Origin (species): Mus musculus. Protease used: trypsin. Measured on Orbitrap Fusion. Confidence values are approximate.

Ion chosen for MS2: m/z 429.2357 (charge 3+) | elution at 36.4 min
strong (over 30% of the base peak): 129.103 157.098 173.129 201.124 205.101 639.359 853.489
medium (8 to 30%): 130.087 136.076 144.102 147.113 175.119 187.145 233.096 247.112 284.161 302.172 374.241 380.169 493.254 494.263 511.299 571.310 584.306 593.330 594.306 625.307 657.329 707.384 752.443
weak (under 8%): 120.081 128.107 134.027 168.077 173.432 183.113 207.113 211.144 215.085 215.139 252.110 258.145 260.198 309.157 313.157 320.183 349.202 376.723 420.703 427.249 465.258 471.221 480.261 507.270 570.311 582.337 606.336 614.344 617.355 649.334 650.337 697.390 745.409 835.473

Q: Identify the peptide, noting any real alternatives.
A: TMTVTLGAHNIK (secure, 99%)

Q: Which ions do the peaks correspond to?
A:
147.113  y1 +K
260.198  y2 +I
374.241  y3 +N
511.299  y4 +H
582.337  y5 +A
639.359  y6 +G
320.183  y6^2+
752.443  y7 +L
376.723  y7^2+
853.489  y8 +T
427.249  y8^2+
233.096  b2 +TM
129.103  y1-18
130.087  y1-17
835.473  y8-18
215.085  b2-18
205.101  a2
284.161  TVT-18 internal
302.172  TVT internal
380.169  GAHN internal

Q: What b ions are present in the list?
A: b2.

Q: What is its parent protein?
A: Granzyme E (Gzme, P08884), residues 70 to 81.

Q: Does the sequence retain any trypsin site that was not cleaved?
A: None.